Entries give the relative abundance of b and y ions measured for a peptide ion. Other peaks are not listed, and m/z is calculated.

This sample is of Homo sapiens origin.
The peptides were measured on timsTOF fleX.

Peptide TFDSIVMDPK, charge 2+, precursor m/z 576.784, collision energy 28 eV
904.444 100 = y8
589.301 43 = y5
451.182 42 = b4
789.417 39 = y7
564.266 37 = b5
490.233 33 = y4
663.335 30 = b6
702.385 30 = y6
244.166 28 = y2
364.150 28 = b3
359.193 21 = y3
1051.513 5 = y9

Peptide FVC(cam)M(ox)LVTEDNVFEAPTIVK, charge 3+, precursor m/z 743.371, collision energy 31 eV
557.366 100 = y5
904.514 39 = y8
1225.523 31 = b10
667.294 29 = b5
867.410 29 = b7
1111.480 26 = b9
996.453 25 = b8
628.403 24 = y6
757.445 14 = y7
766.363 10 = b6

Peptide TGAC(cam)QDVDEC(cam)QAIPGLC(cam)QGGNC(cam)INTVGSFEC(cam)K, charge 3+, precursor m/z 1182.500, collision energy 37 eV
1049.461 100 = y19++
1141.522 71 = y21++
657.794 63 = y11++
826.376 53 = y7
1136.398 53 = b10
1448.578 52 = b13
771.837 50 = y14++
464.216 47 = y8++
732.298 44 = b7
915.882 44 = y16++
436.186 40 = y3
1000.935 40 = y18++
583.254 38 = y4
1106.003 38 = y20++
976.368 38 = b9
1041.467 38 = y9
727.308 23 = y6
927.424 21 = y8
670.286 19 = y5
1335.494 16 = b12
1264.457 15 = b11

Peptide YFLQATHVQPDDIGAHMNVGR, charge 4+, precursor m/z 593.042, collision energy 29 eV
535.264 100 = y10++
593.306 62 = b10++
311.139 41 = b2
841.410 41 = y8
713.351 38 = y6
576.292 34 = y5
909.439 33 = y17++
1409.659 25 = y13
445.252 19 = y4
973.469 17 = y18++
784.388 16 = y7
954.494 9 = y9

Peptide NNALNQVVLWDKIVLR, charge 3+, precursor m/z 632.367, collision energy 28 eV
571.358 100 = y9++
620.892 89 = y10++
798.485 65 = y13++
372.242 54 = y6++
834.004 45 = y14++
741.943 40 = y12++
1141.709 36 = y9
891.025 20 = y15++
929.557 15 = y7